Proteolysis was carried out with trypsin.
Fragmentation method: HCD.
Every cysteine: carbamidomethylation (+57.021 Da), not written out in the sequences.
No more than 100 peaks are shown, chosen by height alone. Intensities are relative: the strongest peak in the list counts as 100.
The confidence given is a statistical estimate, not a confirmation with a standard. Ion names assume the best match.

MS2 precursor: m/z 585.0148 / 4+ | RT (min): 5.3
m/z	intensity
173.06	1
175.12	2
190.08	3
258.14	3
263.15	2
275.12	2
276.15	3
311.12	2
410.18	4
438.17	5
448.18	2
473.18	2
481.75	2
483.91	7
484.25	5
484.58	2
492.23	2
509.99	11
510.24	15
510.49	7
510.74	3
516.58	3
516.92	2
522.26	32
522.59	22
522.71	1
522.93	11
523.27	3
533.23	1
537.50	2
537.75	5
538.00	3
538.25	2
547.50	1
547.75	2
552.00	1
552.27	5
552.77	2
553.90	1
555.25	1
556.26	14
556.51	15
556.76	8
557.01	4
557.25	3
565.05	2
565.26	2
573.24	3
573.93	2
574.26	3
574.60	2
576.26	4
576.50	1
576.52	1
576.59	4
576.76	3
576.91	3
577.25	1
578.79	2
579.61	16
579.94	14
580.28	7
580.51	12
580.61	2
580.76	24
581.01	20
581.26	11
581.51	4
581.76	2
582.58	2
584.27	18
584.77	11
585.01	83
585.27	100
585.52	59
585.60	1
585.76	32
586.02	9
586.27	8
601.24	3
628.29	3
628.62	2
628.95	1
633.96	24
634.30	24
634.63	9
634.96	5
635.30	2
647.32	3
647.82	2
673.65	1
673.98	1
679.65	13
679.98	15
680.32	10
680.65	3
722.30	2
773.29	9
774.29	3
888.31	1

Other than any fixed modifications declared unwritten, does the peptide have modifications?
None to report.

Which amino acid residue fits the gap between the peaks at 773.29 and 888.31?
The step is 115.02; aspartate (D) has residue mass 115.03 and matches it.

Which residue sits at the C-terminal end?
That is arginine (R).

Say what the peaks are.
173.06: b2+, 175.12: y1+, 263.15: y4++, 410.18: a4+, 438.17: b4+, 473.18: int(HYGD), 481.75: y9++, 483.91: y13+++, 484.25: y13+++ M+1, 484.58: y13+++ M+2, 509.99: y18++++, 510.24: y18++++ M+1, 510.49: y18++++ M+2, 510.74: y18++++ M+3, 522.26: y14+++, 522.59: y14+++ M+1, 522.71: b9++, 522.93: y14+++ M+2, 556.26: y20++++, 556.51: y20++++ M+1, 556.76: y20++++ M+2, 557.01: y20++++ M+3, 573.24: a5+, 578.79: y11++, 579.61: y16+++, 579.94: y16+++ M+1, 580.28: y16+++ M+2, 580.51: precursor-H2O++++, 580.61: y16+++ M+3, 580.76: precursor-NH3++++, 581.01: precursor-NH3++++ M+1, 581.26: precursor-NH3++++ M+2, 581.51: precursor-NH3++++ M+3, 585.01: precursor++++, 585.27: precursor++++ M+1, 585.52: precursor++++ M+2, 585.76: precursor++++ M+3, 601.24: b5+, 633.96: y17+++, 634.30: y17+++ M+1, 634.63: y17+++ M+2, 634.96: y17+++ M+3, 647.32: y12++, 647.82: y12++ M+1, 679.65: y18+++, 679.98: y18+++ M+1, 680.32: y18+++ M+2, 680.65: y18+++ M+3, 773.29: b7+, 774.29: b7+ M+1, 888.31: b8+

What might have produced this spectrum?
DGQHYGDDRHGHGGPPERHGR
Chance of being right: 0.99